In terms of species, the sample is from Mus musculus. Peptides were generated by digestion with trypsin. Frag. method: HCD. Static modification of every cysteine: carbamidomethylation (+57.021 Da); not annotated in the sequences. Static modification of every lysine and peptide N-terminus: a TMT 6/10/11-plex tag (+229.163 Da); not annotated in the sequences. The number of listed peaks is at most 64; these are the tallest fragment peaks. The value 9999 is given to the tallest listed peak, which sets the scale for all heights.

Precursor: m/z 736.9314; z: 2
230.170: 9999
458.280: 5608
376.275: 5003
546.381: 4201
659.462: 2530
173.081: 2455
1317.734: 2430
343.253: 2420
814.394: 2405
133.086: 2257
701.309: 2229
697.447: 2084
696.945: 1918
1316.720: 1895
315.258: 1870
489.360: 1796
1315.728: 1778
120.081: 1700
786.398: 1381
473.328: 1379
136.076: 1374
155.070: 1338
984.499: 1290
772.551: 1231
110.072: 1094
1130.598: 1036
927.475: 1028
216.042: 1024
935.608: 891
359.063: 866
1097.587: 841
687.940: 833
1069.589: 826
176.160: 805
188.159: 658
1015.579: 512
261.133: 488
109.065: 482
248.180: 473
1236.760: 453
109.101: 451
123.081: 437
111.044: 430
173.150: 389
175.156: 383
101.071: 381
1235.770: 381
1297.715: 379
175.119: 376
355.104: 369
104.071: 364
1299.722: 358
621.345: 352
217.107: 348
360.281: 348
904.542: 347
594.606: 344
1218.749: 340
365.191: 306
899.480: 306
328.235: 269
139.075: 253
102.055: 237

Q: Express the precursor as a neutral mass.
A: 1471.848 Da [(m/z − 1.00728) × 2].

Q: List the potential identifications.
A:
#1 LDY[Phospho]ILGLK (secure)

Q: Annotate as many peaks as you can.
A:
m/z 136.076: imm(Y)
m/z 216.042: imm(Y(ph))
m/z 230.170: tag ion
m/z 315.258: a1
m/z 343.253: b1
m/z 359.063: int(DY[Phospho])
m/z 376.275: y1
m/z 458.280: b2
m/z 489.360: y2
m/z 546.381: y3
m/z 659.462: y4
m/z 687.940: precursor-H3PO4++
m/z 701.309: b3
m/z 772.551: y5
m/z 786.398: a4
m/z 814.394: b4
m/z 899.480: a5
m/z 927.475: b5
m/z 984.499: b6
m/z 1015.579: y6
m/z 1069.589: a7
m/z 1097.587: b7
m/z 1130.598: y7

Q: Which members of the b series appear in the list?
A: b1, b2, b3, b4, b5, b6 and b7.

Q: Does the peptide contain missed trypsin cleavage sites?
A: Zero.

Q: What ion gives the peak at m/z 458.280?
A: The identity of the m/z 458.280 peak is b2: the first 2 residues (LD), charge 1+.